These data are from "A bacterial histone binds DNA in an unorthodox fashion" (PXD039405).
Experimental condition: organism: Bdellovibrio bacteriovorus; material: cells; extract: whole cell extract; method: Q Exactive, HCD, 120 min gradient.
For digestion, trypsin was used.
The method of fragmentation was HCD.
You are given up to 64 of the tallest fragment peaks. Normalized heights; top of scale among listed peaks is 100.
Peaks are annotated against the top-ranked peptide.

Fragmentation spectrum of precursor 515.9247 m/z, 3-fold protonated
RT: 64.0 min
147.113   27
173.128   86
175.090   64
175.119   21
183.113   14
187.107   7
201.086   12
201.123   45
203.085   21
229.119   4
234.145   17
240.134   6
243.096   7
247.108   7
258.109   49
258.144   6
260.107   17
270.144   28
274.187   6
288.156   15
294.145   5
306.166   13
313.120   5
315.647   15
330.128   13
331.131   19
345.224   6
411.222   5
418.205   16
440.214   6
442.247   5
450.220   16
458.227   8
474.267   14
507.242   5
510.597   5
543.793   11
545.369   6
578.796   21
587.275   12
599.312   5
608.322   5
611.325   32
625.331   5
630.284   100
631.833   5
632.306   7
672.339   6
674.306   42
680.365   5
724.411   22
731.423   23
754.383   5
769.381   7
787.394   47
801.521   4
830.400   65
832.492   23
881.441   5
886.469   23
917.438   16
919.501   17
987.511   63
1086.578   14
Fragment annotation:
y1+ 147.113
y2+ 234.145
y4+ 450.220
y5+ 587.275
y5++ 294.145
y6+ 674.306
y7+ 787.394
y8+ 886.469
y9+ 987.511
y10+ 1086.578
y10++ 543.793
y13++ 672.339
b2+ 203.085
b3+ 260.107
y7-H2O+ 769.381
y11-H2O++ 599.312
a2+ 175.090
int(GAE) 258.109
Sequences that fit:
1) AMGAEVTVLSHSESK (prob. 99%)
Modifications: none; Calculated monoisotopic mass: 1544.7505 Da; Share of listed intensity explained: 37%; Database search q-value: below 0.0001; Protein: NADP-dependent alcohol dehydrogenase (adhA, Q6MPF5); Protein positions: 197-211; Protein's organism: Bdellovibrio bacteriovorus; Precursor neutral mass: 1544.752 Da; Order taken from the database: A1-M2, A4-E5, S12-E13
Probable second peptide in the scan: SISIPDQDR/2 at m/z 515.76, with y1+ 175.119, b2+ 201.123, b3+ 288.156, y3+ 418.205, y5+ 630.284, y7+ 830.400